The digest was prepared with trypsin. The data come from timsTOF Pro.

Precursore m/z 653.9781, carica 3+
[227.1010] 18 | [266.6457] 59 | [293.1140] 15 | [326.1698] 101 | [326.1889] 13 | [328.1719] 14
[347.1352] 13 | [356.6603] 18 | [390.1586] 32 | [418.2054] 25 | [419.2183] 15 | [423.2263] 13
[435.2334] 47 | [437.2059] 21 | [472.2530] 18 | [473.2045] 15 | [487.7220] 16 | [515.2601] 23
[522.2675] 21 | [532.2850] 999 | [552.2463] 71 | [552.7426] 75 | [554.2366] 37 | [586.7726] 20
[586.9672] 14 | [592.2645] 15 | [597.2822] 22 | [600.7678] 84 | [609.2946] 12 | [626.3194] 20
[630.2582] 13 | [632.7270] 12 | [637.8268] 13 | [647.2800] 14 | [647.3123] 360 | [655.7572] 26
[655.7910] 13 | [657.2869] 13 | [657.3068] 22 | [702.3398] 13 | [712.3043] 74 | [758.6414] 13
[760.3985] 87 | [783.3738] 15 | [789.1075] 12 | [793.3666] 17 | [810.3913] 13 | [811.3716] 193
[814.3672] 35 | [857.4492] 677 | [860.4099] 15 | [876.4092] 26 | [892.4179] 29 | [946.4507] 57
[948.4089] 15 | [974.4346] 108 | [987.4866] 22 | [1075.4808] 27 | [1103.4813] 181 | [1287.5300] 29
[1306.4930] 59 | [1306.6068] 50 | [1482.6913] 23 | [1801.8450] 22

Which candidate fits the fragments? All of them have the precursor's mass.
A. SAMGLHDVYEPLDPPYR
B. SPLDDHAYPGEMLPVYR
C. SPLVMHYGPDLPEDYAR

Pick A, SAMGLHDVYEPLDPPYR.

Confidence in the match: high
Peak assignments:
435.23	y3
532.29	y4
266.65	y4(2+)
647.31	y5
760.40	y6
857.45	y7
1801.85	y15
347.14	b4
597.28	b6
712.30	b7
356.66	b7(2+)
811.37	b8
974.43	b9
487.72	b9(2+)
1103.48	b10
552.25	b10(2+)
600.77	b11(2+)
657.31	b12(2+)
418.21	y3-17
515.26	y4-17
1482.69	y12-18
892.42	y15-18(2+)
793.37	b8-18
783.37	a8
1075.48	a10
227.10	int. EP
293.11	int. YE
326.17	int. PLD
473.20	int. DPPY
552.74	b10(2+) M+1